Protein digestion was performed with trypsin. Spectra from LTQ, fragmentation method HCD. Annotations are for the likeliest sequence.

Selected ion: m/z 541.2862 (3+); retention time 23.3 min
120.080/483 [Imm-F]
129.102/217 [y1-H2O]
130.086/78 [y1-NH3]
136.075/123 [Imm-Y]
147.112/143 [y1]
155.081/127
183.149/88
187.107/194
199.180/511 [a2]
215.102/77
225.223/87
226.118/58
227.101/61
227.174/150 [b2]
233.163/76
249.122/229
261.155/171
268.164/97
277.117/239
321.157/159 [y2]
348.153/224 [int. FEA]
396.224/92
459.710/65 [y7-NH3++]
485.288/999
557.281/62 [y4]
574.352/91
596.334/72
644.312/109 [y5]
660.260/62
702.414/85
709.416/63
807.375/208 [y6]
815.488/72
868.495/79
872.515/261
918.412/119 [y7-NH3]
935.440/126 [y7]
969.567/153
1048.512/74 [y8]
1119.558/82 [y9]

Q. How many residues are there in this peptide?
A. Its length is 13 residues.

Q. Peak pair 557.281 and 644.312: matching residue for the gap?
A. A residue mass of 87.032, that of serine (S), matches the observed gap of 87.031.

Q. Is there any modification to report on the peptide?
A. Reportable modification: yes; propionamide on C12.

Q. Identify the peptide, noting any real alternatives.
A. LLFEALQYSHVC[Propionamide]K (90%)